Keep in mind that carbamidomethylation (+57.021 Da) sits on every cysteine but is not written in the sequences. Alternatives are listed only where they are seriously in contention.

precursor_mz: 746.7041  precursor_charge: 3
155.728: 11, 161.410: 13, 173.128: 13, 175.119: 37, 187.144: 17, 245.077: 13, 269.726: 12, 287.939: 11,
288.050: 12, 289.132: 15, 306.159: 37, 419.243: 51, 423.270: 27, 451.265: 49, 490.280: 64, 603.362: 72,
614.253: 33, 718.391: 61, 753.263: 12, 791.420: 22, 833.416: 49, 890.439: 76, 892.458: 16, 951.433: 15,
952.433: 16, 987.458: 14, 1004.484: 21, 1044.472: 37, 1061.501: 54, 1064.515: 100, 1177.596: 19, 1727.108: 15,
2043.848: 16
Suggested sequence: ITVHPGWTGDLGNGN[+0.9840]DIAIMR (0.99)
Theoretical neutral mass: 2237.0899 Da
Precursor neutral mass: 2237.090 Da
Order not fixed by the main ion series: I1-H4, P5-W7, G9-D10
Peak labels:
y1 +R 175.119
y2 +M 306.159
y3 +I 419.243
y4 +A 490.280
y5 +I 603.362
y6 +D 718.391
y7 +N[+0.9840] 833.416
y8 +G 890.439
y9 +N 1004.484
y10 +G 1061.501
b4 451.265
b7 +PGW 791.420
b8 +T 892.458
b10 +GD 1064.515
b11 +L 1177.596
y2-NH3 289.132
y9-NH3 987.458
y10-NH3 1044.472
a2 187.144
a4 423.270
int. PGWTGD 614.253

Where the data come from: Source species: Sparus aurata. Conditions of this sample: material: liver; trial: overcrowding; time: 54 days. The proteins had been digested by trypsin. MS/MS acquired on Q Exactive.